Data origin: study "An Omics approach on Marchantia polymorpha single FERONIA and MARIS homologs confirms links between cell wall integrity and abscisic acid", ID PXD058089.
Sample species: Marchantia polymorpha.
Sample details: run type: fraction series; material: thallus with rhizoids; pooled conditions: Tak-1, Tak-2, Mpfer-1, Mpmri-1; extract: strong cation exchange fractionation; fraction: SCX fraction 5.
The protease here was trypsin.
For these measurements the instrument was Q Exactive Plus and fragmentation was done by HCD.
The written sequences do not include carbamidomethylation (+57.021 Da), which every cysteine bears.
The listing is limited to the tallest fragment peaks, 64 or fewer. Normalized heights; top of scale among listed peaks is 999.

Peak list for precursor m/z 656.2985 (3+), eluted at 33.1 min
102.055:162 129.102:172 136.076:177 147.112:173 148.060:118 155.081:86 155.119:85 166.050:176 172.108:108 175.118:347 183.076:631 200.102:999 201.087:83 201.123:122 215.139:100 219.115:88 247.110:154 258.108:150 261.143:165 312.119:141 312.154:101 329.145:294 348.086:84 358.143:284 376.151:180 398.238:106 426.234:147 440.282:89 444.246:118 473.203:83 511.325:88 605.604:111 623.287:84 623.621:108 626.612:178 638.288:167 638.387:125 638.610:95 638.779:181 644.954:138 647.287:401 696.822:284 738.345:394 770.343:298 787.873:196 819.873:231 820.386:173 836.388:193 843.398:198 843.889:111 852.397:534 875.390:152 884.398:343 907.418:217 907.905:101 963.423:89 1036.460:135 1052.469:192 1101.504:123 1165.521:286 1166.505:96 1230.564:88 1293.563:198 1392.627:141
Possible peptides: {"AQEVM(+15.99)VQEEAEEM(+15.99)QKR": "99%"}
PTMs: oxidation on M5 and oxidation on M13
Formula: C78H131N23O32S2
Intensity explained: 65%
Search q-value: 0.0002
Observed mass: 1965.874 Da
Residues whose order the peaks leave open: A1-Q2, E11-K15
Identified fragments:
200.102	b2
183.076	b2-NH3
852.397	y14-CH4SO 2+
647.287	y10 2+
738.345	y12-CH4SO 2+
175.118	y1
884.398	y14 2+
770.343	y12 2+
329.145	b3
1165.521	y9
358.143	internal EVM(+15.99)-H2O
696.822	y11 2+
819.873	y13 2+
907.418	y7
1293.563	y10
787.873	y13-CH4SO 2+
836.388	y6
638.779	y10-NH3 2+
376.151	internal EVM(+15.99)
638.288	y10-H2O 2+
102.055	immonium E
247.110	internal VM(+15.99)
875.390	y14-H2O 2+
258.108	internal QE
1392.627	y11
312.119	b3-NH3
1036.460	y8
172.108	a2
219.115	internal VM(+15.99)-CO
201.087	internal EA